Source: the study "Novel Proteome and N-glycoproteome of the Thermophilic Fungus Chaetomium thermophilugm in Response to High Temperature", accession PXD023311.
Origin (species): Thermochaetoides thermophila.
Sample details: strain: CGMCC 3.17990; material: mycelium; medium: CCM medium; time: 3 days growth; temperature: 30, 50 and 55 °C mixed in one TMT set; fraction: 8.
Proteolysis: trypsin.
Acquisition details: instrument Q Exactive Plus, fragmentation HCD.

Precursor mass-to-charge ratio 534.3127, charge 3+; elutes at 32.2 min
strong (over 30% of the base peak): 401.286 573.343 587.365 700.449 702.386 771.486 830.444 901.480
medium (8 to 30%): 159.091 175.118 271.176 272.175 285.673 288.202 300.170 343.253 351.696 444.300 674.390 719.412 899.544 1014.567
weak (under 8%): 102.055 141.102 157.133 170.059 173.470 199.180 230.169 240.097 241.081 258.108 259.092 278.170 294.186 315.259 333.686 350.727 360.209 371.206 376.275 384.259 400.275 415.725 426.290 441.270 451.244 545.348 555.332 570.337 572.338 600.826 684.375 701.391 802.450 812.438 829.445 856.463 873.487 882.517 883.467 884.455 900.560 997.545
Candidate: (tmt)-LTEEQALWIIR (99%)
PTMs: a TMT 6/10/11-plex tag on the N-terminus; Chemical formula: C71[13C]4H122N17[15N]O20; Monoisotopic mass: 1599.9187 Da; Observed mass: 1599.916 Da; Residues the ladder does not order: none
Explained peaks: 175.118 y1, 288.202 y2, 401.286 y3, 587.365 y4, 294.186 y4(2+), 700.449 y5, 350.727 y5(2+), 771.486 y6, 899.544 y7, 343.253 b1, 444.300 b2, 573.343 b3, 702.386 b4, 830.444 b5, 901.480 b6, 1014.567 b7, 271.176 y2-17, 384.259 y3-17, 570.337 y4-17, 285.673 y4-17(2+), 882.517 y7-17, 426.290 b2-18, 555.332 b3-18, 684.375 b4-18, 812.438 b5-18, 883.467 b6-18, 884.455 b6-17, 997.545 b7-17, 315.259 a1, 545.348 a3, 674.390 a4, 802.450 a5, 873.487 a6, 240.097 EQ-18 internal, 241.081 EE-18 internal, 258.108 EQ internal, 259.092 EE internal, 272.175 LW-28 internal, 300.170 LW internal, 371.206 ALW internal, 102.055 imm E, 159.091 imm W, 230.169 whole tag